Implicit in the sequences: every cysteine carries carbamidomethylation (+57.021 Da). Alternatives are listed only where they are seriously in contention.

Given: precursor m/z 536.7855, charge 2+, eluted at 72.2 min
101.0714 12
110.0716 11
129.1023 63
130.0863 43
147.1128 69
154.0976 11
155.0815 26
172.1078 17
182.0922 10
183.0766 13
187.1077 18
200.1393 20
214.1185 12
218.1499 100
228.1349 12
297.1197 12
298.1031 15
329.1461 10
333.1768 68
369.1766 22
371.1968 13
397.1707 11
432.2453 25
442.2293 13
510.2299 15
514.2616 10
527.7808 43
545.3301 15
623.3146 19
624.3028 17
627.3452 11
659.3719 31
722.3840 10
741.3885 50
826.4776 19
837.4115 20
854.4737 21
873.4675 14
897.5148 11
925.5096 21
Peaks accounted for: 218.1499: y2; 147.1128: y1; 333.1768: y3; 129.1023: y1-H2O; 527.7808: p-H2O 2+; 130.0863: y1-NH3; 659.3719: y6; 432.2453: y4; 200.1393: y2-H2O; 837.4115: b8-H2O; 623.3146: b6-H2O; 172.1078: a2; 624.3028: b6-NH3; 510.2299: b5-H2O; 298.1031: b3-NH3; 545.3301: y5; 873.4675: y8; 183.0766: b2-NH3; 442.2293: int(DVNL); 214.1185: int(VN); 297.1197: b3-H2O; 101.0714: a1; 228.1349: int(NL); 397.1707: b4-NH3; 329.1461: int(DVN); 182.0922: b2-H2O; 722.3840: b7-H2O
ID: QADVNLVN(+0.98)AK - very strong
Modified residues: deamidation on N8; Monoisotopic mass: 1071.5560 Da; Precursor error: +0.4 ppm; Bond coverage: 7 of 9; Taxon: Homo sapiens; Neutral mass: 1071.556 Da; Residues whose order the peaks leave open: Q1-A2, D3-V4

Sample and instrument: Material from Homo sapiens was analysed. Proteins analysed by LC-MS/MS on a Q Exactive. The sample: method: Q Exactive, LC-MS/MS. enzyme=trypsin. Fragmentation used: HCD.